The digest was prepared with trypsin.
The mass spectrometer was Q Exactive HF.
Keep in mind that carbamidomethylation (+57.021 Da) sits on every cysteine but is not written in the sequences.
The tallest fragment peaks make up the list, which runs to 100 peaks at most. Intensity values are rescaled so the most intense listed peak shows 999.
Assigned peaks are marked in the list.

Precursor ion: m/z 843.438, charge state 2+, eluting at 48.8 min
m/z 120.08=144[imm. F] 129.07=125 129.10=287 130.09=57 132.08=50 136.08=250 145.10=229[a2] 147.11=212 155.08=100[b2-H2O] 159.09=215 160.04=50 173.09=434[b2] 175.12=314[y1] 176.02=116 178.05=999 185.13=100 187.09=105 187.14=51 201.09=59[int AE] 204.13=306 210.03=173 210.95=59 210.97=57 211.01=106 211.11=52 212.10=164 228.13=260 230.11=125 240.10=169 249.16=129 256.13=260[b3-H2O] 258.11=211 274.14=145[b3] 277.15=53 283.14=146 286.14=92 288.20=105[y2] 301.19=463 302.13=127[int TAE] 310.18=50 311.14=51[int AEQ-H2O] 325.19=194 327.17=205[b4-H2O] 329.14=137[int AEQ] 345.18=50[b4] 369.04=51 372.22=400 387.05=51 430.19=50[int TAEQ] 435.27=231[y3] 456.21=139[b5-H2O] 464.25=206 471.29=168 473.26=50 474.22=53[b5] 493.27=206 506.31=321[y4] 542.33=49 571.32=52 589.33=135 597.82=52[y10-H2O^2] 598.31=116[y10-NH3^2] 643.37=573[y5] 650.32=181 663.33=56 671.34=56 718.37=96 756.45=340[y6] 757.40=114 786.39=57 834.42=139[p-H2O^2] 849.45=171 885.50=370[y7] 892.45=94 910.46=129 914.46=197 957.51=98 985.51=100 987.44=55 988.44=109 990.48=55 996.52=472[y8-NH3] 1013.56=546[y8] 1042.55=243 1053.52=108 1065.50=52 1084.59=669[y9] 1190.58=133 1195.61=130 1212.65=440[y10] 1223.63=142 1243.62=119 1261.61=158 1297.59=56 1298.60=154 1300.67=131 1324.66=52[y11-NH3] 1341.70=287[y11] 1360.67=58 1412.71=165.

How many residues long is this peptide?
Residue count: 15.

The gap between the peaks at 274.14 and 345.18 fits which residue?
Subtraction gives 71.04, which matches the residue mass of alanine (A) (71.04).

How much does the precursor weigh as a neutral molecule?
The m/z less the proton mass (1.00728), all multiplied by 2, is 1684.861 Da.

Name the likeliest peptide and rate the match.
- TATAEQAQEIHAFIR [99%]

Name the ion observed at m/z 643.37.
Ion: y5. m/z: 643.37. Corresponds to the last 5 residues (HAFIR), charge 1+.

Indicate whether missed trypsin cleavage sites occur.
Missed cleavages: none.

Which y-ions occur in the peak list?
y1, y2, y3, y4, y5, y6, y7, y8, y9, y10 and y11.

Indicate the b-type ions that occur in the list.
b2, b3, b4 and b5.